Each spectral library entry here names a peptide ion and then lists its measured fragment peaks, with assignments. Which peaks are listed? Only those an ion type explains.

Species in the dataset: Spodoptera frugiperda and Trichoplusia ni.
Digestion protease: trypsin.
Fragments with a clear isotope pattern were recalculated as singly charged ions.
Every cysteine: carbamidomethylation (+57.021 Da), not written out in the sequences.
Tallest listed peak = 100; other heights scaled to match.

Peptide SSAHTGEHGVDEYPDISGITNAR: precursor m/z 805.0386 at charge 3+
136.076 11 Imm-Y
213.087 14 internal PD
383.168 4 b4
404.171 5 b8(2+)
461.248 9 y4
522.278 9 y10(2+)
530.724 4 b11-H2O(2+)
595.246 3 b12-H2O(2+)
631.352 24 y6
718.384 45 y7
831.462 26 y8
864.367 15 b9
946.497 22 y9
1043.550 100 y10
1078.456 43 b11
1206.613 5 y11
1207.497 35 b12
1342.572 4 a13
1370.562 10 b13
ID confidence: 99%